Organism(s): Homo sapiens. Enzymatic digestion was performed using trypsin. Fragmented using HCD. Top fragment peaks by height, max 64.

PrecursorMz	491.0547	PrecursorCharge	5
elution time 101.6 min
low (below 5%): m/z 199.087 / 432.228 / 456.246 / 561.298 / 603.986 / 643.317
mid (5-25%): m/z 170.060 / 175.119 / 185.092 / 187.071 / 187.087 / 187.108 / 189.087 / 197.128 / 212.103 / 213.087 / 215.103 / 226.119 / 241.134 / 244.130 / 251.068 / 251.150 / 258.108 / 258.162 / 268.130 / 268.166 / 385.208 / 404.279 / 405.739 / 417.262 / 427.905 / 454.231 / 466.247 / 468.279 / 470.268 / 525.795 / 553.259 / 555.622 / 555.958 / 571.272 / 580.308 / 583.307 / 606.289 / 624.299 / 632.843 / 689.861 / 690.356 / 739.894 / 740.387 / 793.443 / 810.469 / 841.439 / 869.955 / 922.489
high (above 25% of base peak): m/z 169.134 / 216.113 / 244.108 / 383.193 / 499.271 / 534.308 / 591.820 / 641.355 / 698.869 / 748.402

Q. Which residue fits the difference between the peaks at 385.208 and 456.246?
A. Gap: 71.038 | Match: alanine (A) | Residue mass: 71.037

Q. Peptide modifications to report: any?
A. Nope.

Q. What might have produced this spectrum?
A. TSPVADAAGWVDVDKETLQHRR
Confidence: 99%

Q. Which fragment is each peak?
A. {"y1": 175.119, "y3": 468.279, "y6": 810.469, "y6++": 405.739, "y8++": 534.308, "y9++": 591.820, "y10++": 641.355, "y10+++": 427.905, "y11++": 698.869, "y11+++": 466.247, "y12++": 748.402, "y12+++": 499.271, "y13++": 841.439, "y13+++": 561.298, "y14++": 869.955, "y14+++": 580.308, "y15+++": 603.986, "b2": 189.087, "b4": 385.208, "b5": 456.246, "b6": 571.272, "y6-NH3": 793.443, "y7-NH3": 922.489, "y8-NH3++": 525.795, "y9-NH3++": 583.307, "y10-NH3++": 632.843, "y11-H2O++": 689.861, "y11-NH3++": 690.356, "y12-NH3++": 739.894, "b3-H2O": 268.130, "b6-H2O": 553.259, "b7-H2O": 624.299, "internal-PV-CO": 169.134, "internal-SP": 185.092, "internal-AD": 187.071, "internal-VD-CO": 187.108, "internal-PV": 197.128, "internal-VD": 215.103, "internal-GW-CO": 216.113, "internal-GW": 244.108, "internal-DK": 244.130, "internal-ADA": 258.108, "internal-PVA": 268.166, "internal-PVAD": 383.193, "internal-PVADA": 454.231}

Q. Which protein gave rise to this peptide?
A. Sulfide:quinone oxidoreductase, mitochondrial (SQOR, Q9Y6N5), residues 306 to 327.

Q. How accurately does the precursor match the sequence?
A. Theoretical m/z = 491.0533, thus error = +2.8 ppm.

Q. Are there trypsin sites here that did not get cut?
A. After K15 and R21; 2 in total.

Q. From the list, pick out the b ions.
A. b2, b4, b5 and b6.